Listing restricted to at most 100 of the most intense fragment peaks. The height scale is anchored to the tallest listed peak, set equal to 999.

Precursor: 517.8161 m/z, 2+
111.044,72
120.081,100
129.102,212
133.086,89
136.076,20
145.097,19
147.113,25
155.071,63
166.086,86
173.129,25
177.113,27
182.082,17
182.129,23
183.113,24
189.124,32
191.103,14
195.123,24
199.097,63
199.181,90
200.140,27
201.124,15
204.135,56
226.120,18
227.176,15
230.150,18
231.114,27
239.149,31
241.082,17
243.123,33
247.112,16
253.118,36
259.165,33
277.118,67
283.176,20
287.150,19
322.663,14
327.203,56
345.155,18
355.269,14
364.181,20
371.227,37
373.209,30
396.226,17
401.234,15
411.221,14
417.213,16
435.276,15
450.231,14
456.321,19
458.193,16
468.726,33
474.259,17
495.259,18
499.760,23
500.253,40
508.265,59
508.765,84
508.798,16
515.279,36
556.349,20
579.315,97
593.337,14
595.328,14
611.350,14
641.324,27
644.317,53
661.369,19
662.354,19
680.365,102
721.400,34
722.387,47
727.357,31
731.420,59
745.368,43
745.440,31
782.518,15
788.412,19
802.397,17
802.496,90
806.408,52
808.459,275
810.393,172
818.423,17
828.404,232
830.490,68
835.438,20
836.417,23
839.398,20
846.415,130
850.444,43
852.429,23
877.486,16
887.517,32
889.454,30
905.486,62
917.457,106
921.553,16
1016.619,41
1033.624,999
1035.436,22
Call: LIKTPTKSF
Confidence: firm
Monoisotopic mass: 1033.6172 Da
Matched intensity: 18%
Backbone bonds with an ion: 6 of 8
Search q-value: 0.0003
Source protein: Pleckstrin homology domain-containing family F member 2 (PLEKHF2, Q9H8W4)
Protein positions: 101-109
Measured neutral mass: 1033.618 Da
Residues the ladder does not order: P5-K7
Ions assigned: 120.081 is immonium F | 166.086 is y_1 | 199.181 is a_2 | 227.176 is b_2 | 253.118 is y_2 | 355.269 is b_3 | 364.181 is y_3-NH3 | 396.226 is y_7-NH3²⁺ | 435.276 is b_8²⁺ | 456.321 is b_4 | 579.315 is y_5 | 662.354 is y_6-H2O | 680.365 is y_6 | 782.518 is b_7 | 808.459 is y_7 | 921.553 is y_8

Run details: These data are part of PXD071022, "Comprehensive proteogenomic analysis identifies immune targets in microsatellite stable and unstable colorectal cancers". The sample was obtained from Homo sapiens. The sample: material: primary tumor tissue (colon); clinical group: colorectal adenocarcinoma; extract: HLA class I peptides (W6/32 immunoprecipitation). Digestion: none; peptides measured without protease treatment. Acquisition instrument: Orbitrap Ascend.